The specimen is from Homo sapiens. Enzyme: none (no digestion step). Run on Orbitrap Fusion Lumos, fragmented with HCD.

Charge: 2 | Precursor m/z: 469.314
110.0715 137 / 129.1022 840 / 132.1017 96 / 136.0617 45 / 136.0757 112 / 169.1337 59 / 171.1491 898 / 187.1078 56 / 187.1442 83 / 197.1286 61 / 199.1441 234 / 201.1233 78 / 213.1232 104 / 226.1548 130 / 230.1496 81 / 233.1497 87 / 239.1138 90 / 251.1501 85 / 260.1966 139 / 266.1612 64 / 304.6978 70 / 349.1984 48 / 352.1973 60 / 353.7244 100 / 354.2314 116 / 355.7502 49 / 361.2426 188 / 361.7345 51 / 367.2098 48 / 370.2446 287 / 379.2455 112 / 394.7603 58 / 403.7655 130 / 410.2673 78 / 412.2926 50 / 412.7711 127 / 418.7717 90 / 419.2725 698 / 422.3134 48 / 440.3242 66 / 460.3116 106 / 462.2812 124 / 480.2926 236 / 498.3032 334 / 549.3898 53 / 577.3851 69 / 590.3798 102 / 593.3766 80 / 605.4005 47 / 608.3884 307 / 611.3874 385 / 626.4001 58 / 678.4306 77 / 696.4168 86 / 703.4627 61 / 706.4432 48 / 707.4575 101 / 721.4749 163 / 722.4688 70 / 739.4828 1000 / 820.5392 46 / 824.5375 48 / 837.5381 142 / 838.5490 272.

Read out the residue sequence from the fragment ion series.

The precursor ion (m/z 469.314, charge 2+) has a neutral mass of 936.613 Da.

y-ion ladder, read starting at the C-terminus, from H2O plus a proton (19.018):
y1 132.1017: +113.0839 = L/I
y2 260.1966: +128.0949 = K
y3 361.2426: +101.0460 = T
y4 498.3032: +137.0606 = H
y5 611.3874: +113.0842 = L/I
y6 739.4828: +128.0954 = K
y7 838.5490: +99.0662 = V
Gap from the last y ion to MH+: 99.07 = V

b fragments, read from the N-terminus, starting with one proton (1.007):
b2 199.1441: +198.1368 = maybe V + V
b4 440.3242: +241.1801 = a gap (could be K + L/I, in either order)
b5 577.3851: +137.0609 = H
b6 678.4306: +101.0455 = T
What remains between the final b ion and the whole peptide (MH+, less water)? 241.18 = a gap (could be K + L/I, in either order)

With a calculated mass of 936.612 Da, VVKLHTKL is the matched peptide. These steps cannot tell L from I.

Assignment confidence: 0.99
Peak identities: 132.1017: y1, 260.1966: y2, 361.2426: y3, 498.3032: y4, 611.3874: y5, 739.4828: y6, 370.2446: y6²⁺, 838.5490: y7, 199.1441: b2, 440.3242: b4, 577.3851: b5, 678.4306: b6, 403.7655: b7²⁺, 480.2926: y4-H2O, 593.3766: y5-H2O, 721.4749: y6-H2O, 361.7345: y6-NH3²⁺, 820.5392: y7-H2O, 422.3134: b4-H2O, 394.7603: b7-H2O²⁺, 171.1491: a2, 549.3898: a5, 460.3116: prec-H2O²⁺, 230.1496: int. TK, 239.1138: int. HT, 251.1501: int. LH, 349.1984: int. HTK-H2O, 352.1973: int. LHT, 367.2098: int. HTK, 379.2455: int. KLH, 110.0715: Imm-H